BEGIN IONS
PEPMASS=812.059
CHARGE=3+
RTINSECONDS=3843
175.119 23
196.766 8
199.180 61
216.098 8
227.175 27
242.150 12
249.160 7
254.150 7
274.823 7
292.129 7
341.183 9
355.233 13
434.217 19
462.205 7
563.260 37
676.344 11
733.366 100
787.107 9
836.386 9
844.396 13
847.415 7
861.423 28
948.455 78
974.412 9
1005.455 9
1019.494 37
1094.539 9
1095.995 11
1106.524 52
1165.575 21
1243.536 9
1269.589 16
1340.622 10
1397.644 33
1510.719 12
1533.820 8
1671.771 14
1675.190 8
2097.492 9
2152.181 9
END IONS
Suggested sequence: ILQAC(cam)GGHSIGAYSASQGIEC(cam)VR, probability 0.99
PTMs: carbamidomethylation on C5 and carbamidomethylation on C21
Formula: C101H164N32O34S2
Monoisotopic mass: 2433.1529 Da
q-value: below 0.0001
Measured neutral mass: 2433.155 Da
Peak assignments: 175.119 [y1]; 199.180 [a2]; 216.098 [internal SQ]; 227.175 [b2]; 242.150 [internal LQ]; 292.129 [internal GAY]; 355.233 [b3]; 434.217 [y3]; 563.260 [y4]; 676.344 [y5]; 733.366 [y6]; 844.396 [y7-NH3]; 861.423 [y7]; 948.455 [y8]; 1019.494 [y9]; 1094.539 [b11]; 1106.524 [y10]; 1165.575 [b12]; 1269.589 [y11]; 1340.622 [y12]; 1397.644 [y13]; 1510.719 [y14]

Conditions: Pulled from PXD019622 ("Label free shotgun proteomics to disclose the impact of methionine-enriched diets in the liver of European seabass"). The origin of the sample is Dicentrarchus labrax. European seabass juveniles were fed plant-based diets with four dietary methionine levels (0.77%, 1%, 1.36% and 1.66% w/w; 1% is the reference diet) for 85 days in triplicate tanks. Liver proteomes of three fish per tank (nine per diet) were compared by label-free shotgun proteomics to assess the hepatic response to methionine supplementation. Sample conditions: material: liver; time: 85 days of feeding. The sample was digested using trypsin. Acquisition was done on Q Exactive.